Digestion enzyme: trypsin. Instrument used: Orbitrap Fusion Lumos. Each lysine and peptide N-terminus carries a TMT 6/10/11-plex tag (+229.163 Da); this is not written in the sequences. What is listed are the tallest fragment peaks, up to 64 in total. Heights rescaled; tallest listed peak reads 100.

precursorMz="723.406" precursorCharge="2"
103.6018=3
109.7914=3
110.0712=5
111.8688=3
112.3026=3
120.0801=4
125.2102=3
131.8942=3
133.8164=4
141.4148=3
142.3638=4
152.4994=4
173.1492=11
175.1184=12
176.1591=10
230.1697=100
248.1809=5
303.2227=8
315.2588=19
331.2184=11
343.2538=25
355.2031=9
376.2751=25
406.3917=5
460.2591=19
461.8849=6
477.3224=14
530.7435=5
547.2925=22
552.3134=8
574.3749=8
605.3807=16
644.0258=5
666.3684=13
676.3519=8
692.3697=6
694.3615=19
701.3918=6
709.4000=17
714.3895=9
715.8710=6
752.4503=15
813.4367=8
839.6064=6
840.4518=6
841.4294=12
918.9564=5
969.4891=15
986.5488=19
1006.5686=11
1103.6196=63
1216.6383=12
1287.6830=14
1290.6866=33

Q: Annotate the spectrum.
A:
* 120.0801 = immonium F
* 230.1697 = intact tag
* 303.2227 = a1
* 331.2184 = b1
* 376.2751 = y1
* 460.2591 = b2
* 477.3224 = y2
* 547.2925 = b3
* 605.3807 = y3
* 666.3684 = a4
* 676.3519 = b4-18
* 694.3615 = b4
* 752.4503 = y4
* 813.4367 = a5
* 841.4294 = b5
* 969.4891 = b6
* 986.5488 = y6

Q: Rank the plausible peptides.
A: TESFFQTK
Confidence: 99%
Not ruled out: none close

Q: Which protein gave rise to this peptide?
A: Acylamino-acid-releasing enzyme (APEH, A0A8P0TL45), residues 173 to 180.